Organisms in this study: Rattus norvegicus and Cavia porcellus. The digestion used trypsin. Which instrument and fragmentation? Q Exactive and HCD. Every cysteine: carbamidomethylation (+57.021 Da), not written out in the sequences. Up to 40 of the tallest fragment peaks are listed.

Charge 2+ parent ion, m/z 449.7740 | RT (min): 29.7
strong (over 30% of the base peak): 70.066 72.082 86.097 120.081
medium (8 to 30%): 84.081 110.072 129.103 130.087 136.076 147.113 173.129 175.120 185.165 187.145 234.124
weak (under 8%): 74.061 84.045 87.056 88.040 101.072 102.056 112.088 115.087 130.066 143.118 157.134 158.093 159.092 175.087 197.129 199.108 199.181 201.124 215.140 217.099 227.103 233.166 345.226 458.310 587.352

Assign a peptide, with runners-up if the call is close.
TLPELGIR 99%

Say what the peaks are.
86.097 [imm. L/I]; 70.066 [imm. P]; 187.145 [a2+]; 175.120 [y1+]; 84.045 [imm. E-H2O]; 458.310 [y4+]; 215.140 [b2+]; 199.108 [internal PE-CO]; 102.056 [imm. E]; 227.103 [internal PE]; 74.061 [a1+]; 158.093 [y1-NH3+]; 197.129 [b2-H2O+]; 112.088 [imm. R-NH3]; 587.352 [y5+]; 345.226 [y3+]